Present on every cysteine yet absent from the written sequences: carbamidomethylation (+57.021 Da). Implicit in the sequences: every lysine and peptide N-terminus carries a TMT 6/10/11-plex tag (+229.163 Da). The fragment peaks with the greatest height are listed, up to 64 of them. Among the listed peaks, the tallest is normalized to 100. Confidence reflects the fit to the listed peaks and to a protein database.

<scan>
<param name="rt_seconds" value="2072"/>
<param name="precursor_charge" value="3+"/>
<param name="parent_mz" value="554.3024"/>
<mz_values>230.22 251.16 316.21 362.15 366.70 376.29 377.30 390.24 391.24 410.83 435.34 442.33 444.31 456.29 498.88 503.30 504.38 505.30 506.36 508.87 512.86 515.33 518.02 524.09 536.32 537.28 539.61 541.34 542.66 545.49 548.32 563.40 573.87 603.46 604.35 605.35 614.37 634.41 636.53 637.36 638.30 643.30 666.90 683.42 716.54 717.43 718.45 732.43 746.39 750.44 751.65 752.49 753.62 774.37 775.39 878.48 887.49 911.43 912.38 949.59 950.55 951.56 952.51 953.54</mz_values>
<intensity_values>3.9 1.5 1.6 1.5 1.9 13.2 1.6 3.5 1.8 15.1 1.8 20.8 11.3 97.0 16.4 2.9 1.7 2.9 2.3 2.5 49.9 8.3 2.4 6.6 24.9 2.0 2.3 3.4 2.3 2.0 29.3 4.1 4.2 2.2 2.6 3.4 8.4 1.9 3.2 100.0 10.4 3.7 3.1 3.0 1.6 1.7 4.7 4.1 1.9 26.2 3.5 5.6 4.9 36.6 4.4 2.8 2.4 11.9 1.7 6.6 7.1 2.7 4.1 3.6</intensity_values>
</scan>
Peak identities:
y1: 376.29
y1 isotope: 377.30
y5(2+): 444.31
b6(2+): 456.29
b7(2+): 512.86
b3: 515.33
y2: 536.32
y2 isotope: 537.28
precursor-H2O(3+): 548.32
b8(2+): 563.40
y7(2+): 573.87
b4: 614.37
y3: 637.36
b9(2+): 643.30
y9(2+): 666.90
y4-H2O: 732.43
y4: 750.44
b5: 774.37
b5 isotope: 775.39
y5: 887.49
b6: 911.43
b6 isotope: 912.38
Peptide call: VGEVCHITCK
Est. probability: 99%
Other contenders: none close
Mods: only the fixed ones
Calculated mass: 1659.8842 Da
Mass error: +0.7 ppm
Explained intensity: 71%
Protein match: Peptidyl-prolyl cis-trans isomerase FKBP4 (FKBP4, Q02790)
Position in protein: 99-108
Observed mass: 1659.885 Da

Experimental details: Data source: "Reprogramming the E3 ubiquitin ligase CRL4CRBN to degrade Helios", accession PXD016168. This sample is of Homo sapiens origin. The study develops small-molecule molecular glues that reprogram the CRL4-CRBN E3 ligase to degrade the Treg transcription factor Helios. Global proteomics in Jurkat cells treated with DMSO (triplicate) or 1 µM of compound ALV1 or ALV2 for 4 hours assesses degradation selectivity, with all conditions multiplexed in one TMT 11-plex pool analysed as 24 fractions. The protein sample was treated with trypsin for digestion. Recorded with CID fragmentation (instrument: Orbitrap Fusion Lumos). The fragment scans are low resolution (about ±0.5 m/z).